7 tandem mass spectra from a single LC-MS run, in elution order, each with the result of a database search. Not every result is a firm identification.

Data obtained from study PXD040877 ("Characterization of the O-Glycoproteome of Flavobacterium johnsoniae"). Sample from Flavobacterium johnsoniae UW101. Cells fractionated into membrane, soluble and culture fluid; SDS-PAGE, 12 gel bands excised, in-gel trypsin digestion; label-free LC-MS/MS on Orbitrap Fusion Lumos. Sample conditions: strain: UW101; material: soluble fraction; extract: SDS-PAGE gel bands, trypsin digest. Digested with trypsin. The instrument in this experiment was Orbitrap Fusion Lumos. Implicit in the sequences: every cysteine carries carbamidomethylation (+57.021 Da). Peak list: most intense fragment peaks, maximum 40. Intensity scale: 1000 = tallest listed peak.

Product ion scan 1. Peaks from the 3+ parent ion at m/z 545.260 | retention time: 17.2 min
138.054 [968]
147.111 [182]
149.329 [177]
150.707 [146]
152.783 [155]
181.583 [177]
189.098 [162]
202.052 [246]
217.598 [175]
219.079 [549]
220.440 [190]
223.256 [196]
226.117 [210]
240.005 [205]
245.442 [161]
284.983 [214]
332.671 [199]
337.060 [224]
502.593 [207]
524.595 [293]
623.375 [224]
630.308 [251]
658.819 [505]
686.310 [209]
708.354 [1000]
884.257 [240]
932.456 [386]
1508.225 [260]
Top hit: AM[Oxidation]VGNNVSHAM[Oxidation]NKTK [90%]
Annotated peaks: 147.111 (y1), 219.079 (b2), 630.308 (y11++), 658.819 (y12++), 708.354 (y13++), 932.456 (y8)

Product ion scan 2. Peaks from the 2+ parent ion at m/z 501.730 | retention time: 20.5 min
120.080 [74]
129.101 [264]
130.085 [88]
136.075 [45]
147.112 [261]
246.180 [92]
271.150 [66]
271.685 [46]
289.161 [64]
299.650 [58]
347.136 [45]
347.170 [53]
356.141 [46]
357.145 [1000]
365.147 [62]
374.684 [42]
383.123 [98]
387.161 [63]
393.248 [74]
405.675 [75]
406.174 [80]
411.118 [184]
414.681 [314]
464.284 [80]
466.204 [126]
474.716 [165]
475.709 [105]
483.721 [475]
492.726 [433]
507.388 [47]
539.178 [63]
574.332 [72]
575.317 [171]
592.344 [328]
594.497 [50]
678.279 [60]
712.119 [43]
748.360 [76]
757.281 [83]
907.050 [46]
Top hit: no reliable match

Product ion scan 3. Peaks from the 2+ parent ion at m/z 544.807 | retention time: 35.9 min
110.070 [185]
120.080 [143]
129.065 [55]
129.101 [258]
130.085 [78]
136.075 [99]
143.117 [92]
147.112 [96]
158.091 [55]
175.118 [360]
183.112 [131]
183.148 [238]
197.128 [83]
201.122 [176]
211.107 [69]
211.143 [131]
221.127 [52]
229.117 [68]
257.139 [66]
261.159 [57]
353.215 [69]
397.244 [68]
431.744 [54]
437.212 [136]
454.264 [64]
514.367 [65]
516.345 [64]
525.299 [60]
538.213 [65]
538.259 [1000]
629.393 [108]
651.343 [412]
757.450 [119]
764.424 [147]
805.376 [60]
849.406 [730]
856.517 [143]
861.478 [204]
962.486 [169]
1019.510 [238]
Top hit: MTVQDIIIR [90%]
Annotated peaks: 158.091 (y1-NH3), 175.118 (y1), 514.367 (y4), 629.393 (y5), 757.450 (y6), 856.517 (y7)
Apparently also in the isolation window: EVPIIFTDR/2 at m/z 545.30, with 229.117 (b2), 538.259 (y4), 651.343 (y5), 764.424 (y6), 861.478 (y7)

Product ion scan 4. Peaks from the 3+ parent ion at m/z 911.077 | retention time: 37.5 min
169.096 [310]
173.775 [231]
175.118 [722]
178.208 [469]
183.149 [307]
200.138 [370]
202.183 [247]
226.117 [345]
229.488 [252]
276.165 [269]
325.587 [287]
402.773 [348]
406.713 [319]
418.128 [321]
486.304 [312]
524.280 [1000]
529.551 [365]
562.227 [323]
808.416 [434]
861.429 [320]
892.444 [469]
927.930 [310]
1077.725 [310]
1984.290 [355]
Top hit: no peptide assigned

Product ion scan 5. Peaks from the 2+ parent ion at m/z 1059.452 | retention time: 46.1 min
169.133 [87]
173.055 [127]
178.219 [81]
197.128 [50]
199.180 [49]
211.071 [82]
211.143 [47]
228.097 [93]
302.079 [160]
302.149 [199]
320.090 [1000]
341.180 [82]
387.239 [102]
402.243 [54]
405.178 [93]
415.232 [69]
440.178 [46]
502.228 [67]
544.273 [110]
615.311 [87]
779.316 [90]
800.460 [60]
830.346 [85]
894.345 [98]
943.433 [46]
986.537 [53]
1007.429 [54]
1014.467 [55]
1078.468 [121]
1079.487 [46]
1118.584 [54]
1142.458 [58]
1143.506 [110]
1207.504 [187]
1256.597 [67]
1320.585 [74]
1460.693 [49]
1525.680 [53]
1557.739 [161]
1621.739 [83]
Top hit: unknown

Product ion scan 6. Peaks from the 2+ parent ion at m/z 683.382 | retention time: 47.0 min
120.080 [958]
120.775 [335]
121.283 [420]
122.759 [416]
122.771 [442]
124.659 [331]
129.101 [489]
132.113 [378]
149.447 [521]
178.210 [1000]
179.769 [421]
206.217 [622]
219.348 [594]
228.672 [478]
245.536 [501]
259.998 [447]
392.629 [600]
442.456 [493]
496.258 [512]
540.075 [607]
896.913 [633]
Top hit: unassigned

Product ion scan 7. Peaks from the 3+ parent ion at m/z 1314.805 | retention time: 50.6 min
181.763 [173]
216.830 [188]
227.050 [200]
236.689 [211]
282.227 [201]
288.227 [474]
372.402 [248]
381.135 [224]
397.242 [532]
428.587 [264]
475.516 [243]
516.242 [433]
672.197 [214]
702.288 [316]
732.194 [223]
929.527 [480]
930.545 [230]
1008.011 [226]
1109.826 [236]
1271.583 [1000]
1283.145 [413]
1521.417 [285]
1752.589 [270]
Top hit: unassigned